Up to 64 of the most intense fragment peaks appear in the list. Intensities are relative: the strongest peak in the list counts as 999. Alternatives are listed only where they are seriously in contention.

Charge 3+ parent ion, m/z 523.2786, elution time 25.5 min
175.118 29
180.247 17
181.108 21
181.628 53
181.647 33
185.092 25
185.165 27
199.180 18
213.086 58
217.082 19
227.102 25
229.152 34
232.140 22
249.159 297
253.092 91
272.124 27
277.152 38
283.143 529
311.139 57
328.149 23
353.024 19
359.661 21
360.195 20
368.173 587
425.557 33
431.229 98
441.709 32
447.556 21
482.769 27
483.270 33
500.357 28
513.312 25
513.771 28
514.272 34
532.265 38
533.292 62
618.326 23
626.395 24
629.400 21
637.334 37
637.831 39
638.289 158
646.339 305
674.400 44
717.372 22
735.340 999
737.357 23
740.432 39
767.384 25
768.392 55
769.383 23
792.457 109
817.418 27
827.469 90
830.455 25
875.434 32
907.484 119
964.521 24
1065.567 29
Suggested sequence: YIPETHSNLQRPI
Reliability: 99%
Next best: nothing close
Molecular formula: C70H110N20O21 | Intensity explained: 25% | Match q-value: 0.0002 | Protein: Casein kinase I homolog 3 (YCK3, P39962) | Location: 425-437 | Species: Saccharomyces cerevisiae | Observed mass: 1566.814 Da
Peak assignments:
229.152 → y2
249.159 → a2
277.152 → b2
328.149 → internal PET
431.229 → y11^3
482.769 → y8^2
483.270 → y8^2 13C
513.312 → y4
533.292 → y9^2
626.395 → y5
637.334 → y11-H2O^2
637.831 → y11-NH3^2
646.339 → y11^2
740.432 → y6
827.469 → y7
964.521 → y8
1065.567 → y9

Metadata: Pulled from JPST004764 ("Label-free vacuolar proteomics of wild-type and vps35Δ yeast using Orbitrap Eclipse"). Sample organism: Saccharomyces cerevisiae. Sample conditions: strain: BY4741; material: isolated vacuoles; genotype: wild type; time: stationary phase. Protein cleavage by trypsin. Fragment spectra were generated by HCD and measured on Orbitrap Eclipse.